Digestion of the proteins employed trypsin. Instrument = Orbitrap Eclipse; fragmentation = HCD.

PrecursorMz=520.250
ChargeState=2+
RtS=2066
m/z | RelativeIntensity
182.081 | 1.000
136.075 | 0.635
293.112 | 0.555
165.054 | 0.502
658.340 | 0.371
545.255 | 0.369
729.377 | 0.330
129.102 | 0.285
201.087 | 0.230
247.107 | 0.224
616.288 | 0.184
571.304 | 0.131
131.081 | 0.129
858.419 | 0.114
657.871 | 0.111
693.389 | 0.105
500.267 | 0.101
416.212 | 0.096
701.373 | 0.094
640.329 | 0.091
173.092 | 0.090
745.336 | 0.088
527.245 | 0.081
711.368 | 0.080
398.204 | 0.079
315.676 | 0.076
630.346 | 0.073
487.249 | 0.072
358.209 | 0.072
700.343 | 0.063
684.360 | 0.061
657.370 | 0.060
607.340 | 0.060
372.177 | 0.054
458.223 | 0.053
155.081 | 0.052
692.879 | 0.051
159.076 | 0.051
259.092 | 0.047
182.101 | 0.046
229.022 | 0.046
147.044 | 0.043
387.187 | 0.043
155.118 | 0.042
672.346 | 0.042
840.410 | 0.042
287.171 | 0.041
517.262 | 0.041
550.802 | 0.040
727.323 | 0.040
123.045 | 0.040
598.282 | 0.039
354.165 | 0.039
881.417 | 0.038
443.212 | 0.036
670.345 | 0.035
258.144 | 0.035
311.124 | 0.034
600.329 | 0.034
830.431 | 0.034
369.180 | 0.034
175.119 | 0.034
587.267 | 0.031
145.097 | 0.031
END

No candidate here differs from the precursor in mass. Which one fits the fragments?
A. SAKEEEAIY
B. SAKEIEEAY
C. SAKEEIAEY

C, i.e. SAKEEIAEY. b and y ion matches: 8 for A, 7 for B and 10 for C.

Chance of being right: 0.99
Matched peaks: {"a2": 131.08, "Imm-Y": 136.08, "b2": 159.08, "AE-CO internal": 173.09, "y1": 182.08, "AE internal": 201.09, "KE internal": 258.14, "EE internal": 259.09, "b3": 287.17, "y2-H2O": 293.11, "y2": 311.12, "EEI-H2O internal": 354.17, "EEI internal": 372.18, "KEE internal": 387.19, "b4-H2O": 398.20, "b4": 416.21, "EEIA internal": 443.21, "AKEE internal": 458.22, "KEEI internal": 500.27, "a5": 517.26, "b5-H2O": 527.25, "b5": 545.26, "a6": 630.35, "b6-H2O": 640.33, "b6": 658.34, "b7-H2O": 711.37, "b7": 729.38, "b8-H2O": 840.41, "b8": 858.42, "y7": 881.42}